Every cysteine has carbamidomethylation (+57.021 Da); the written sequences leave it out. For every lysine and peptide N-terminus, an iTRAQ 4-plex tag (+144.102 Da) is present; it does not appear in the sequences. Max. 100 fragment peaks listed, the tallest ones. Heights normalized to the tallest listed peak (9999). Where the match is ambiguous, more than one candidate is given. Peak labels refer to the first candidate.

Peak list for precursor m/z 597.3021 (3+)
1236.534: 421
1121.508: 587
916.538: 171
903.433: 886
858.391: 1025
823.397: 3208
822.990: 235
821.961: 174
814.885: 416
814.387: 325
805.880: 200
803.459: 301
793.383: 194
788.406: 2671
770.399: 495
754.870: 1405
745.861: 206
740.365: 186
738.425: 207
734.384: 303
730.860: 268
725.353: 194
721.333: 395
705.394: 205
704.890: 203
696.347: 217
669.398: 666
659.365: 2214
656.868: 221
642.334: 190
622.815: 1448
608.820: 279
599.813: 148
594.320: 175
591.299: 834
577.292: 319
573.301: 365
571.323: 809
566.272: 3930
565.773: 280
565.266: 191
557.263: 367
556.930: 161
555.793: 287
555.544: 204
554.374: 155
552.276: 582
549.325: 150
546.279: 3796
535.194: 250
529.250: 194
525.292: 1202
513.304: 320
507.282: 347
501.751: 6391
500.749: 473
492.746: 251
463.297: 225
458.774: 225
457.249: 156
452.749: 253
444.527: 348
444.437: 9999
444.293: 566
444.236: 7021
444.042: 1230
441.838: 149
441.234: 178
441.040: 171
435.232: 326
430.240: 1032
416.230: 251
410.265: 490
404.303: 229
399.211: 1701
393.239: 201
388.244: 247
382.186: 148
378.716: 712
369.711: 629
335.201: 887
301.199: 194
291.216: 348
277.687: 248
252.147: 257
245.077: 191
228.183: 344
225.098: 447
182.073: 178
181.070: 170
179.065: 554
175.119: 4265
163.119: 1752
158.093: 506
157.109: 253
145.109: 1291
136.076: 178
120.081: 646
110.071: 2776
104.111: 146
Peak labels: imm H (110.07); imm F (120.08); cleaved tag (145.11); y(1)-H2O (157.11); y(1)-NH3 (158.09); y(1) (175.12); internal-SH (225.10); internal-DE (245.08); b(2)++ (277.69); b(3)++ (335.20); b(4)-H2O++ (369.71); b(4)++ (378.72); y(3)-NH3 (382.19); y(3) (399.21); b(5)-H2O++ (435.23); b(5)++ (444.24); b(6)-H2O++ (492.75); b(6)++ (501.75); y(4)-NH3 (529.25); y(4) (546.28); b(7)-H2O++ (557.26); b(7)++ (566.27); parent-H2O+++ (591.30); b(8)++ (622.82); y(5)-NH3 (642.33); y(5) (659.37); b(3) (669.40); b(9)++ (696.35); b(10)-H2O++ (730.86); y(11)-H2O++ (745.86); y(11)++ (754.87); y(6)-H2O (770.40); y(6) (788.41); y(7) (903.43); y(9) (1121.51); y(10) (1236.53)
Best hit: HKDSMDELFSHR
P(correct): 99%
Intensity explained: 59%
Backbone bonds with an ion: 10 of 11
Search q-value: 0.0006
Organism: Homo sapiens
Order not fixed by the main ion series: S10-H11

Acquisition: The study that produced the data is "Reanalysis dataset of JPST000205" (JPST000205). In terms of species, the sample is from Homo sapiens. Quantitative proteomics comparing a metastatic clone of the colorectal cancer cell line HCT116 with its non-metastatic parent clone. Samples were iTRAQ 4-plex labelled (metastatic: 116/117. iTRAQ 4-plex labelled peptides from HCT116 clones, SCX fractionation, reversed-phase LC-MS/MS on LTQ Orbitrap Velos with HCD (and CID) fragmentation. Conditions of this sample: strain: HCT116; material: cells; health: colorectal cancer; itraq mix: metastatic clone (116, 117) vs non-metastatic parent clone (114, 115). Digestion enzyme: trypsin. For these measurements the instrument was LTQ Orbitrap Velos.